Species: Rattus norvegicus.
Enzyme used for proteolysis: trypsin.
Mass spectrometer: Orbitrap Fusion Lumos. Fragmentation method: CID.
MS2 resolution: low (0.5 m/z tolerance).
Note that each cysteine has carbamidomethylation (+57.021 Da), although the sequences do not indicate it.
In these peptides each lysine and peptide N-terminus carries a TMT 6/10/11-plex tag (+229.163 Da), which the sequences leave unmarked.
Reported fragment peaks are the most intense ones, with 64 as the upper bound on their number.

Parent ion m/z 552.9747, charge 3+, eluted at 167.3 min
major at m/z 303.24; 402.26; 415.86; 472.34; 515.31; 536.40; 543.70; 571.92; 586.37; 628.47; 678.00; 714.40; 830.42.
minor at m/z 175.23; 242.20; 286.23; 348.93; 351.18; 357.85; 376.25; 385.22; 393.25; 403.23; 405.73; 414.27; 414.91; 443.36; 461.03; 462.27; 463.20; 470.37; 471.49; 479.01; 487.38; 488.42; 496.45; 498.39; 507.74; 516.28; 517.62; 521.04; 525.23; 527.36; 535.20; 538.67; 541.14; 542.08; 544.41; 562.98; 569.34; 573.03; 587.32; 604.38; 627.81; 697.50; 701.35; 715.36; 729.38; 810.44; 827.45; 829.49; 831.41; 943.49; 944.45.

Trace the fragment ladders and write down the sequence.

At charge 3+, a precursor m/z of 552.9747 gives a neutral mass of 1655.902 Da.

Start at 19.018 (water plus a proton) and follow the y series from the C-terminus:
y1 175.23: +156.21 = R
y2 303.24: +128.01 = Q
y3 402.26: +99.02 = V
y4 515.31: +113.05 = L/I
y5 586.37: +71.06 = A
y6 714.40: +128.03 = Q
y7 827.45: +113.05 = L/I
From the last y ion to the intact peptide (MH+): 829.46 = an unread stretch

b ladder from the N-terminus, baseline proton = 1.007:
b ion 443.36: +442.35 = a gap that could be G + R, or N + V, after taking off the terminal +229.16
b ion 701.35: +257.99 = a gap consistent with E + E
b ion 830.42: +129.07 = E
b ion 943.49: +113.07 = L/I

These steps get as far as [442.35][257.99]ELQALVQR, leaving the gaps open. L stands for leucine or isoleucine, which have the same mass.

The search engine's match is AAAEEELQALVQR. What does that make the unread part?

- (+229.16)-AAA: calculated 442.274, observed 442.35
- EE: calculated 258.085, observed 257.99
Whole peptide: calculated 1655.905 Da, measured 1655.902.

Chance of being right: 99%
Labelled peaks: 175.23 is y1+ | 303.24 is y2+ | 357.85 is y6++ | 385.22 is y3-NH3+ | 402.26 is y3+ | 403.23 is y3+ iso1 | 414.27 is y7++ | 415.86 is b6++ | 443.36 is b3+ | 472.34 is b7++ | 479.01 is y8++ | 515.31 is y4+ | 516.28 is y4+ iso1 | 536.40 is b8++ | 543.70 is y9++ | 569.34 is y5-NH3+ | 571.92 is b9++ | 586.37 is y5+ | 587.32 is y5+ iso1 | 628.47 is b10++ | 678.00 is b11++ | 701.35 is b5+ | 714.40 is y6+ | 715.36 is y6+ iso1 | 827.45 is y7+ | 830.42 is b6+ | 831.41 is b6+ iso1 | 943.49 is b7+ | 944.45 is b7+ iso1